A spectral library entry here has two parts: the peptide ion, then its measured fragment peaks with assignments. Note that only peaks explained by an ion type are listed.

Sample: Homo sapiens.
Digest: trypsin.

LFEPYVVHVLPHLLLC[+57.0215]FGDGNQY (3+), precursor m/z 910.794
m/z 233.17 intensiteit 546 [a2+], m/z 261.16 intensiteit 654 [b2+], m/z 292.13 intensiteit 151 [y2-H2O+], m/z 293.11 intensiteit 361 [y2-NH3+], m/z 310.14 intensiteit 283 [y2+],
m/z 390.20 intensiteit 742 [b3+], m/z 596.23 intensiteit 213 [y5+], m/z 636.23 intensiteit 124 [y6-NH3+], m/z 653.25 intensiteit 295 [y6+], m/z 749.38 intensiteit 130 [b6+],
m/z 772.93 intensiteit 227 [b13++], m/z 829.48 intensiteit 136 [b14++], m/z 886.01 intensiteit 180 [b15++], m/z 905.12 intensiteit 373 [precursor-NH3+++], m/z 960.35 intensiteit 122 [y8+],
m/z 966.04 intensiteit 165 [b16++], m/z 1125.60 intensiteit 128 [b19++], m/z 1154.10 intensiteit 304 [b20++], m/z 1162.58 intensiteit 571 [y20-NH3++], m/z 1171.09 intensiteit 842 [y20++],
m/z 1202.63 intensiteit 163 [b21-NH3++], m/z 1211.12 intensiteit 999 [b21++], m/z 1227.10 intensiteit 325 [y21-NH3++], m/z 1235.62 intensiteit 235 [y21++], m/z 1275.16 intensiteit 433 [b22++]
Probability correct: 0.99

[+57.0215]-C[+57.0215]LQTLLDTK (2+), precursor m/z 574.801
m/z 230.15 intensiteit 142 [y2-H2O+], m/z 248.15 intensiteit 203 [y2+], m/z 303.15 intensiteit 865 [a2+], m/z 331.14 intensiteit 260 [b2+], m/z 363.18 intensiteit 123 [y3+],
m/z 476.26 intensiteit 278 [y4+], m/z 589.35 intensiteit 222 [y5+], m/z 655.33 intensiteit 187 [b5-H2O+], m/z 673.36 intensiteit 139 [y6-NH3+], m/z 690.40 intensiteit 170 [y6+],
m/z 801.44 intensiteit 708 [y7-NH3+], m/z 818.45 intensiteit 999 [y7+], m/z 931.56 intensiteit 193 [y8+]
Probability correct: 0.85